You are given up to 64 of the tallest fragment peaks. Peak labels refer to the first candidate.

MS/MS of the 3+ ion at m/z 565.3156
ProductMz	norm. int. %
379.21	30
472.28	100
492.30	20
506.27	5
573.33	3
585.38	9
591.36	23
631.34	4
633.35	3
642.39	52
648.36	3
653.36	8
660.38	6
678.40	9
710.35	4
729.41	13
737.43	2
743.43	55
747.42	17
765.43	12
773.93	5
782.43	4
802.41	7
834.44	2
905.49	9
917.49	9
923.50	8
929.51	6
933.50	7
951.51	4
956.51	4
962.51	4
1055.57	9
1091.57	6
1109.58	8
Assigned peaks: 472.28 is y4, 642.39 is y6 +GI, 743.43 is y7 +T, 929.51 is y8 +W, 379.21 is b3 +IQH, 492.30 is b4 +I, 591.36 is b5 +V, 678.40 is b6 +S, 765.43 is b7 +S, 951.51 is b8 +W, 1109.58 is b10 +TG, 660.38 is b6-H2O, 747.42 is b7-H2O, 933.50 is b8-H2O, 1091.57 is b10-H2O, 737.43 is a7
Possible sequences:
1) IQHIVSSWTGIPVEK (0.99)
PTMs: none | Elemental formula: C78H124N20O22 | Error: +3.0 ppm | Explained intensity: 76% | Cleavages seen: 9 of 14 | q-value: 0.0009 | Observed mass: 1692.925 Da

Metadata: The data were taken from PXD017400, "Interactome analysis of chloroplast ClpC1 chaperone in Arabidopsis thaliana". The sample was obtained from Arabidopsis thaliana. Sample details: material: rosette leaf, StrepTactin affinity eluate. Digested with trypsin. The data come from Q Exactive.